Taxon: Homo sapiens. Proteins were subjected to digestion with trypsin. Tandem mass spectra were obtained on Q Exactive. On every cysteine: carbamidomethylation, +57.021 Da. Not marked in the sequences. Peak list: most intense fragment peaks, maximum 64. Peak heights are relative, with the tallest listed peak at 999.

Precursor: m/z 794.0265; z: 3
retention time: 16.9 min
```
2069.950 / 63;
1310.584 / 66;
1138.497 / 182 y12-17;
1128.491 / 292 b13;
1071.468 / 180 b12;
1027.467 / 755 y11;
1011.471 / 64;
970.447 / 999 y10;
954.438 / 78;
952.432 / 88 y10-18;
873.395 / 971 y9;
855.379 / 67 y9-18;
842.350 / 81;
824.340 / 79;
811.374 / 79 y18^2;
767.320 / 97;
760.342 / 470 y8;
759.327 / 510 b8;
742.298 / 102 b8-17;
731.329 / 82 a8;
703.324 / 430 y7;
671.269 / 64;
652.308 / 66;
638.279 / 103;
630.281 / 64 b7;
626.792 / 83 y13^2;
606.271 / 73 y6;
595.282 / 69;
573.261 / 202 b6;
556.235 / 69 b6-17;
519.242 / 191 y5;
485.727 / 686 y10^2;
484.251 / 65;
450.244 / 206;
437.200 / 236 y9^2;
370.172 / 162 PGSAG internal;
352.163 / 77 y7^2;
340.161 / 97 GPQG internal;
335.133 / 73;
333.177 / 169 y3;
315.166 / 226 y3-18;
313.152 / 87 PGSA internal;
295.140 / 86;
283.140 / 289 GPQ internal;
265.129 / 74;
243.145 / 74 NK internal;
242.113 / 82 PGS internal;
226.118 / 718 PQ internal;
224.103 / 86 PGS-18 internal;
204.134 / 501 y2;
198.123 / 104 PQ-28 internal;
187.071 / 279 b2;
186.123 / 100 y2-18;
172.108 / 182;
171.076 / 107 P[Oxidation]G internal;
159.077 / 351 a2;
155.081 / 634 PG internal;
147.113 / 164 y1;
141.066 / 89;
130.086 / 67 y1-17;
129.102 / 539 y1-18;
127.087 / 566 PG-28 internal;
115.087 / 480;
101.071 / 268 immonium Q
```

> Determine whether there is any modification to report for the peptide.
Yes. Reportable: oxidation on P18.

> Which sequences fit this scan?
1) GESGNKGEPGSAGPQGPP[Oxidation]GPSGEEGK [high]